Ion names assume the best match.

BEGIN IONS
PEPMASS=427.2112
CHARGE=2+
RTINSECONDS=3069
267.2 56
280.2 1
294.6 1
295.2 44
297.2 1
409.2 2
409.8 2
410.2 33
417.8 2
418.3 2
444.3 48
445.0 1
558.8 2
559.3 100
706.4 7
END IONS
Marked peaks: {"444.3": "y4", "559.3": "y5", "706.4": "y6", "295.2": "b2", "410.2": "b3", "267.2": "a2", "418.3": "prec-H2O 2+"}
Candidates:
1. FFDPATR, 98%
Mods: none
Formula: C40H56N10O11
Monoisotopic mass: 852.4130 Da
Precursor mass error: -6.0 ppm
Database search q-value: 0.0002
Protein match: argininosuccinate synthase (AB1Y20_014531, A0AB34IC99)
Protein positions: 326-332
Organism: Prymnesium parvum
Order not fixed by the main ion series: P4-R7

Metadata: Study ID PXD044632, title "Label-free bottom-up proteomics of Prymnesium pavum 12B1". The sample is from Prymnesium parvum. Experimental condition: strain: 12B1; material: lyophilized cell pellet; extract: tryptic peptides (urea/SDS lysate). Protease used: trypsin. The measurements used Orbitrap Fusion as the mass spectrometer and CID for fragmentation. MS2 resolution: low (0.5 m/z tolerance).